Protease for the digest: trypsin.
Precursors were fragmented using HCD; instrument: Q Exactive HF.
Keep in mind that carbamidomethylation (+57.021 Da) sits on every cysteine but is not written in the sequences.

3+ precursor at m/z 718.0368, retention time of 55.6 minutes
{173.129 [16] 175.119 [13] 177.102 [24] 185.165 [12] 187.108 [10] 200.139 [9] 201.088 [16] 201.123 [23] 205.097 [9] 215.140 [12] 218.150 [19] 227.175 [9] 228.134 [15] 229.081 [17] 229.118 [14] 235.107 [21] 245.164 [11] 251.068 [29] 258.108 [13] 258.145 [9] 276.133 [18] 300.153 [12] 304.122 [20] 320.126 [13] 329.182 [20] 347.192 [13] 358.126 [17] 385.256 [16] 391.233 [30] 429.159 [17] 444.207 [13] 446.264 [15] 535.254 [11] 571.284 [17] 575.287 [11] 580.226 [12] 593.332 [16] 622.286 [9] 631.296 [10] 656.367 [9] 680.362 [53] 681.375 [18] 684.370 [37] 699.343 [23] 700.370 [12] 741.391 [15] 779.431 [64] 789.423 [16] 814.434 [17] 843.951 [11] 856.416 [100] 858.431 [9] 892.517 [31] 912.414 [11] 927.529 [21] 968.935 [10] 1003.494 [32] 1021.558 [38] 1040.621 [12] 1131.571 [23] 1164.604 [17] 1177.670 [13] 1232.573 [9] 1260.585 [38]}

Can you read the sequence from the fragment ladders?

Precursor m/z 718.0368 at 3+ works out to 2151.089 Da neutral mass.

y series | from C-terminus | start H2O + H+ (19.018):
y2 218.150: +199.132 = maybe A + K; order not shown
y3 347.192: +129.042 = E
y4 446.264: +99.072 = V
y5 593.332: +147.068 = F
y6 680.362: +87.030 = S
y7 779.431: +99.069 = V
y8 892.517: +113.086 = L/I
y9 1021.558: +129.041 = E
Difference between MH+ and the last y ion: 1130.54 = an unread stretch

The b ions, taken from the N-terminus, build up from a proton (1.007):
b(n) 571.284: +570.277 = an unread stretch
b(n) 684.370: +113.086 = L/I
b(n) 741.391: +57.021 = G
b(n) 856.416: +115.025 = D
b(n) 1003.494: +147.078 = F
b(n) 1260.585: +257.091 = maybe C(+57.02) + P, or E + Q; order not shown

Joining the ladders at b 1003.494 and y 1021.558: 128.05 = Q

These singly charged ions give only part of the sequence: [570.277 Da]LGDFQELVSFVE[199.132 Da]. Mass does not tell L from I, so L stands for either.

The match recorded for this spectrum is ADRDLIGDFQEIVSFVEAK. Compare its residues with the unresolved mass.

Gap 570.277 -> ADRDL (570.276)
Gap 199.132 -> AK (199.132)
The peptide's calculated mass is 2151.085 Da.

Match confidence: 0.99
Ions assigned: b8 856.416 | y7 779.431 | y6 680.362 | y9 1021.558 | b11 1260.585 | b6 684.370 | b9 1003.494 | y8 892.517 | y2-NH3 201.123 | int. SF 235.107 | y3-H2O 329.182 | y2 218.150 | int. FQ 276.133 | b5 571.284 | y5 593.332 | int. EA 201.088 | y4 446.264 | b7 741.391 | int. DL 229.118 | int. GDF 320.126 | int. QE 258.108 | y3 347.192 | int. VEA 300.153 | int. VS 187.108 | y2-H2O 200.139 | int. LI 227.175 | b11-NH3++ 622.286